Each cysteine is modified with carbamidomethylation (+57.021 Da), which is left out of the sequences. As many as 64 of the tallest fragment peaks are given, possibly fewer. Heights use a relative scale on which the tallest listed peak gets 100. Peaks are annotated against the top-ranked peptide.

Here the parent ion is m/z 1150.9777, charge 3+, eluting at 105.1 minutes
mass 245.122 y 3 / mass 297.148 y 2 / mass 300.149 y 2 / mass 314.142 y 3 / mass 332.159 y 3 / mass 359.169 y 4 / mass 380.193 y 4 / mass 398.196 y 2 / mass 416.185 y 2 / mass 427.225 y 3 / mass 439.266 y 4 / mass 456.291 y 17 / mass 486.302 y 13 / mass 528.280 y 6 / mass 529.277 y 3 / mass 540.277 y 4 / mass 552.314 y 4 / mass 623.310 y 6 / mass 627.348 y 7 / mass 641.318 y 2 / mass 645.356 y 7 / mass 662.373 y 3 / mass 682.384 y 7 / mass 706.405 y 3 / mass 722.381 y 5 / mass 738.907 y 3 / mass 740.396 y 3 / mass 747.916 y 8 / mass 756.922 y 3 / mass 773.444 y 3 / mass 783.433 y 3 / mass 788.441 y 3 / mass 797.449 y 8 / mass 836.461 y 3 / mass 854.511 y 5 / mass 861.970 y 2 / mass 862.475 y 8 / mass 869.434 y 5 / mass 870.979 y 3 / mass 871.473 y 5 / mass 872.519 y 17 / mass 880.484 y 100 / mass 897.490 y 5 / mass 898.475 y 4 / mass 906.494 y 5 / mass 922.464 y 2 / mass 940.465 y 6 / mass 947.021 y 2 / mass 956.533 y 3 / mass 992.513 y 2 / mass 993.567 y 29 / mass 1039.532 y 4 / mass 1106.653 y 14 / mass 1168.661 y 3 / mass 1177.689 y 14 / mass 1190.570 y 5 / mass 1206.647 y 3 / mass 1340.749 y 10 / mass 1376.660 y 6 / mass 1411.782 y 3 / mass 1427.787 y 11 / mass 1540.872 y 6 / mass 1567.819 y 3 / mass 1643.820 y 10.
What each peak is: 456.29 y4; 682.38 y6; 783.43 y7; 880.48 y8; 993.57 y9; 1106.65 y10; 1177.69 y11; 1427.79 y13; 1540.87 y14; 872.52 b8; 1168.66 b12; 1340.75 b14; 1411.78 b15; 756.92 b16++; 870.98 b18++; 906.49 b19++; 439.27 y4-NH3; 862.48 y8-H2O; 854.51 b8-H2O; 747.92 b16-H2O++; 797.45 b17-H2O++; 861.97 b18-H2O++; 897.49 b19-H2O++; 947.02 b20-H2O++; 332.16 int(PFS); 645.36 int(PFSLTV)
Candidates, best first:
1. KVPFSLTVPAGATAATVEAVLSYALIPTPEPALR (near certain, 99%)
Mass error: -1.8 ppm | Intensity explained: 66% | Bond coverage: 16 of 33 | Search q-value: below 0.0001 | Measured neutral mass: 3449.911 Da

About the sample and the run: Taxonomy: Nitrospira moscoviensis. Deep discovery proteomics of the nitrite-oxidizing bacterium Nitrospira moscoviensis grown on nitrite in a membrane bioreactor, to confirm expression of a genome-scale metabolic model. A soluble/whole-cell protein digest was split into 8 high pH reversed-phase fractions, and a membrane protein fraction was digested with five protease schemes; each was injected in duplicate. Sample details: run type: fraction series; strain: M-1; genome: NZ_CP011801.1; material: cells; medium: NOB mineral salts medium with nitrite; setting: membrane bioreactor, steady state; extract: soluble protein fraction, high pH reversed-phase fractionated; fraction: high pH fraction 8. The digestion used trypsin. Instrument used: Q Exactive.